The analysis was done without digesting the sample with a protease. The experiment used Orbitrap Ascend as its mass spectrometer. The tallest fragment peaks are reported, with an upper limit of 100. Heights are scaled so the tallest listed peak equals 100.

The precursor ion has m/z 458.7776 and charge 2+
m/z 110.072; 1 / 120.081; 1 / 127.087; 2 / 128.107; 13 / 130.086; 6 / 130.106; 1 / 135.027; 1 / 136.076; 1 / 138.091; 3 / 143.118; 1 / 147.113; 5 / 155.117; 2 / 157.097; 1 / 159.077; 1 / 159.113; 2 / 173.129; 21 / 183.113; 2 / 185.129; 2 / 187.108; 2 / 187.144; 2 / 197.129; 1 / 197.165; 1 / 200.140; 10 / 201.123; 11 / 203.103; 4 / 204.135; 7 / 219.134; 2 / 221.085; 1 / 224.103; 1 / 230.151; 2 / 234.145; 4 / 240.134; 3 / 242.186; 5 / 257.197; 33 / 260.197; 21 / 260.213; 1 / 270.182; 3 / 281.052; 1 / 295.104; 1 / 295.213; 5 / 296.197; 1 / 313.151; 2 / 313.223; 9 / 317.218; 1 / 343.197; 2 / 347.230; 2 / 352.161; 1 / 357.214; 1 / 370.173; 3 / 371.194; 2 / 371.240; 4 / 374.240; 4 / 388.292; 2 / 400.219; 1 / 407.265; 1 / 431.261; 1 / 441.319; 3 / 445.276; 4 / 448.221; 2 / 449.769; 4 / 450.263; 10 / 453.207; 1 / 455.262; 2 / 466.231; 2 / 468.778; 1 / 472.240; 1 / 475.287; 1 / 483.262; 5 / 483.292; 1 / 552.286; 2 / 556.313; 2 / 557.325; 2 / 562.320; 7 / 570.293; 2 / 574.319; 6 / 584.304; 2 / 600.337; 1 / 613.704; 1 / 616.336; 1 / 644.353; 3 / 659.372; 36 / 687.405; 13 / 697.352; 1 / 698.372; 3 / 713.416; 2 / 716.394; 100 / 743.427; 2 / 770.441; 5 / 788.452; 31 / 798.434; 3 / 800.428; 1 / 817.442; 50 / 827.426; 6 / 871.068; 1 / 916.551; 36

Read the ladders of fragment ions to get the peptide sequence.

Neutral precursor mass: 915.541 Da, from m/z 458.7776 at charge 2+.

y ions read from the C-terminal end; the starting point is water plus a proton (19.018):
y1 147.113: +128.095 = K
y2 204.135: +57.022 = G
y3 317.218: +113.083 = L/I
y4 374.240: +57.022 = G
y5 445.276: +71.036 = A
y6 574.319: +129.043 = E
y7 687.405: +113.086 = L/I
y8 788.452: +101.047 = T
Intact peptide (MH+) less the final y ion: 128.10 = K

Beginning at a proton (1.007), read the b ions from the N-terminus:
b2 230.151: +229.144 = a gap that may be K + T (this step gives no order)
b? 600.337: +370.186 = a stretch of undetermined residues
b? 713.416: +113.079 = L/I
b? 770.441: +57.025 = G
Between the last b ion and the whole peptide (MH+ - H2O): 128.10 = K

Assigned peptide KTIEAGIGK, theoretical mass 915.539 Da. The mass differences alone cannot distinguish L from I.

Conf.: confident, 99%
Annotated peaks:
130.086 y1-NH3
147.113 y1
187.108 y2-NH3
204.135 y2
230.151 b2
317.218 y3
357.214 b7++
374.240 y4
445.276 y5
449.769 parent-H2O++
450.263 parent-NH3++
556.313 y6-H2O
574.319 y6
600.337 b6
687.405 y7
713.416 b7
770.441 b8
788.452 y8
916.551 parent